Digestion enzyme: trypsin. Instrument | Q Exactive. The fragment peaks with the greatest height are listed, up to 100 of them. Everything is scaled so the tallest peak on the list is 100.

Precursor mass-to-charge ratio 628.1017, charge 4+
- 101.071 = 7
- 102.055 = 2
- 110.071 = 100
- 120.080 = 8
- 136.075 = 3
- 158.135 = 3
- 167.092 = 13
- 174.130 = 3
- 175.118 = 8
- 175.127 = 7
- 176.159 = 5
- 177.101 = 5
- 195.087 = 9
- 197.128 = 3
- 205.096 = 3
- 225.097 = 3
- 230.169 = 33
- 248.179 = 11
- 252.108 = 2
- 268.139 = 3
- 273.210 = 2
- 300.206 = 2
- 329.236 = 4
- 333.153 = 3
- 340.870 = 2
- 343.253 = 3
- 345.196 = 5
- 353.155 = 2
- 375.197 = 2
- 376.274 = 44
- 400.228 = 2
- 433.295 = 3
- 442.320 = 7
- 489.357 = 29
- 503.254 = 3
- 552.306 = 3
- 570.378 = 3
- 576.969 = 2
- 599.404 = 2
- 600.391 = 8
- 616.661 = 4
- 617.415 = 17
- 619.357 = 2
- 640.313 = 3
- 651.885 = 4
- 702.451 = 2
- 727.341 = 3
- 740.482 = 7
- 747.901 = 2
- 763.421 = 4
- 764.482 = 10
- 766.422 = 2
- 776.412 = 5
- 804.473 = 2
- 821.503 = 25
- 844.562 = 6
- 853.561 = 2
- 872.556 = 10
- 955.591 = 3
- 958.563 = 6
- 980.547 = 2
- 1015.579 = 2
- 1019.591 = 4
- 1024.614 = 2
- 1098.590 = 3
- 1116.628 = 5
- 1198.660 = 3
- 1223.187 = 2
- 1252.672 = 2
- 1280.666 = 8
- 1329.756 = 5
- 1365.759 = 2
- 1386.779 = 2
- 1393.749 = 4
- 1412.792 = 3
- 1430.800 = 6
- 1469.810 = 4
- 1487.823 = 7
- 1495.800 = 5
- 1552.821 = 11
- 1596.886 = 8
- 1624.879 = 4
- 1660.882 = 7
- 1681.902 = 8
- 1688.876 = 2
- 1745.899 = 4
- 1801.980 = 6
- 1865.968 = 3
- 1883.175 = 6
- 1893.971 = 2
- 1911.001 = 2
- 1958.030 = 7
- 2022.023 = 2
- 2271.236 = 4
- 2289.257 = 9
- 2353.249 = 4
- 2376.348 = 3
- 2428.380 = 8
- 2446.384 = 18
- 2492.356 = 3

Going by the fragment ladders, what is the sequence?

The neutral mass of the precursor (m/z 628.1017, 4+) is 2508.378 Da.

y ladder (C-terminus first), start = water + proton (19.018):
y1 376.274: +357.256 = K(+229.16)
y2 489.357: +113.083 = L/I
y3 617.415: +128.058 = Q
y4 764.482: +147.067 = F
y5 821.503: +57.021 = G
y6 958.563: +137.060 = H
y7 1015.579: +57.016 = G
y8 1116.628: +101.049 = T
Final y -> MH+: 1392.76 = an open gap

The b ladder begins at 1.007 (a proton) and is read from the N-terminus:
b1 345.196: +344.189 = D with the terminal +229.16
b2 702.451: +357.255 = K(+229.16)
b4 872.556: +170.105 = a gap that could be A + V, or G + L/I
b5 1019.591: +147.035 = M(+15.99)
b7 1280.666: +261.075 = a gap that could be C(+57.02) + T, or M(+15.99) + N
b8 1393.749: +113.083 = L/I
b(n) 1688.876: +295.127 = an open gap
b(n) 1745.899: +57.023 = G

From these steps alone: (tmt)-DK(tmt)(170.105 Da)M(ox)(261.075 Da)LTGHGFQLK(tmt). L is written for L/I.

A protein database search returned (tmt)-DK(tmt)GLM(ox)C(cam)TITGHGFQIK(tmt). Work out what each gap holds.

170.105: GL, 170.106 by calculation
261.075: C(cam)T, 261.078 by calculation
Total: 2508.380 Da calculated, 2508.378 Da from the precursor.

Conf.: 99%
Fragment annotation: y1+ (376.274), y2+ (489.357), y3+ (617.415), y4+ (764.482), y5+ (821.503), y6+ (958.563), y7+ (1015.579), y8+ (1116.628), b1+ (345.196), b2+ (702.451), b4+ (872.556), b5+ (1019.591), b7+ (1280.666), b8+ (1393.749), b9++ (747.901), b10++ (776.412), b11+ (1688.876), b12+ (1745.899), y3-H2O+ (599.404), y3-NH3+ (600.391), y5-NH3+ (804.473), b5-CH4SO+ (955.591), b8-CH4SO+ (1329.756), b9-CH4SO+ (1430.800), b10-CH4SO+ (1487.823), b11-CH4SO+ (1624.879), b12-CH4SO+ (1681.902), a4+ (844.562), a7+ (1252.672), a8+ (1365.759), a11+ (1660.882), int. GH-CO (167.092), int. GF-CO (177.101), int. GH (195.087), int. GF (205.096), int. GHG (252.108), int. GFQ (333.153), int. TGHG (353.155), imm Q (101.071), imm H (110.071), imm F (120.080), cleaved tag (230.169)